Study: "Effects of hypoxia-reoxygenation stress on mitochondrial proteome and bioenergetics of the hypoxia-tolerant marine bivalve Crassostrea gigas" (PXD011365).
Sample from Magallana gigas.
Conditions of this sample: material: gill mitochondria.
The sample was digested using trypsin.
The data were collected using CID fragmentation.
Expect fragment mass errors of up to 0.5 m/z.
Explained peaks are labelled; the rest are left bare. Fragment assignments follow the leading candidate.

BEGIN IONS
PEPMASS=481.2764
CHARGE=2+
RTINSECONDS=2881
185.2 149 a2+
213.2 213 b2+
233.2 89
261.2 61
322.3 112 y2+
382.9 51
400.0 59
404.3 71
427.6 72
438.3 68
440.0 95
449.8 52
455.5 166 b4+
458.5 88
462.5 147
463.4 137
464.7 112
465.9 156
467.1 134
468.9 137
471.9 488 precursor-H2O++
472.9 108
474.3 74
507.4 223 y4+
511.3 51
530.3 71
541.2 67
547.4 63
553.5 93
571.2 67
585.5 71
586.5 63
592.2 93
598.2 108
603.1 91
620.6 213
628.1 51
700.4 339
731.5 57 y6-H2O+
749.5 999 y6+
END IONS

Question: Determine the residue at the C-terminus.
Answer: Residue: arginine (R).

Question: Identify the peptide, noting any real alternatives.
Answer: LVEINAFR, near certain

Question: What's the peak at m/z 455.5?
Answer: The peak at m/z 455.5 comes from b4+, that is, the first 4 residues (LVEI), charge 1+.

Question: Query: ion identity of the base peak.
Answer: At m/z 749.5: y6+, corresponding to the last 6 residues (EINAFR), charge 1+.

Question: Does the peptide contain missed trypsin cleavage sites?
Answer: There are none.

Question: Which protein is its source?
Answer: Dynein heavy chain 6, axonemal (CGI_10020015, K1QKN4), residues 981 to 988 (other genes whose proteins hold it: 3).